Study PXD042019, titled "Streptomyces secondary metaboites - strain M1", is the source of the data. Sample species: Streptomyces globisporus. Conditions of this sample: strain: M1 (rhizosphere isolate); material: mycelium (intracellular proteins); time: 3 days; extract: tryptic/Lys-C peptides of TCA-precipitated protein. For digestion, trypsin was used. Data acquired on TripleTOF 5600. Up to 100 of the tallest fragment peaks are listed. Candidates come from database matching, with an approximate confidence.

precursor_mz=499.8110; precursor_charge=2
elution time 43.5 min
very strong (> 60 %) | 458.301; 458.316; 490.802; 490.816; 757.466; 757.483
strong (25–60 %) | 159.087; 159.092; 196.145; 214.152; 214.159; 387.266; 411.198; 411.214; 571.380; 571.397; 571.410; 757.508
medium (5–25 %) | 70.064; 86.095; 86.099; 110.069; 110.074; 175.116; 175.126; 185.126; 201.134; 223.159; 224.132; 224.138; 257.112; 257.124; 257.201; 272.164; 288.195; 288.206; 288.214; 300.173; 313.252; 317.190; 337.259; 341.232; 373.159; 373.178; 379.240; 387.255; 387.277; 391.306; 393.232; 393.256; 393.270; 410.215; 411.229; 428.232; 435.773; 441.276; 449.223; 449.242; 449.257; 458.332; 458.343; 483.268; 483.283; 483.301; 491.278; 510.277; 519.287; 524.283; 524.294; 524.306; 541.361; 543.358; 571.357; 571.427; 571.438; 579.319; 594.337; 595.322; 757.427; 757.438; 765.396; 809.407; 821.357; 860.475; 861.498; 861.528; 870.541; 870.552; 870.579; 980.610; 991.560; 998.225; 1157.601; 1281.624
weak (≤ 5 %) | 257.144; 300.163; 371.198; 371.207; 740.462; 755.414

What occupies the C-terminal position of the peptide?
R, arginine.

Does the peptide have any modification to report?
Nope.

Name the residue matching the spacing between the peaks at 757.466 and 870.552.
The gap equals 113.086 and corresponds to leucine or isoleucine (L/I), which has a residue mass of 113.084.

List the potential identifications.
QLWLAVLR
Confidence: 0.99

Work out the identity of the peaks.
86.095: immonium L/I; 159.092: immonium W; 175.116: y1+; 214.152: a2+; 224.138: b2-H2O+; 288.206: y2+; 371.207: int. WLA; 379.240: y6++; 387.266: y3+; 410.215: b3-H2O+; 411.198: b3-NH3+; 428.232: b3+; 435.773: y7++; 441.276: y4-NH3+; 458.316: y4+; 490.802: parent-H2O++; 524.283: b4-NH3+; 571.397: y5+; 594.337: b5-H2O+; 595.322: b5-NH3+; 757.466: y6+; 870.552: y7+

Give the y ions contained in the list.
y1, y2, y3, y4, y5, y6 and y7.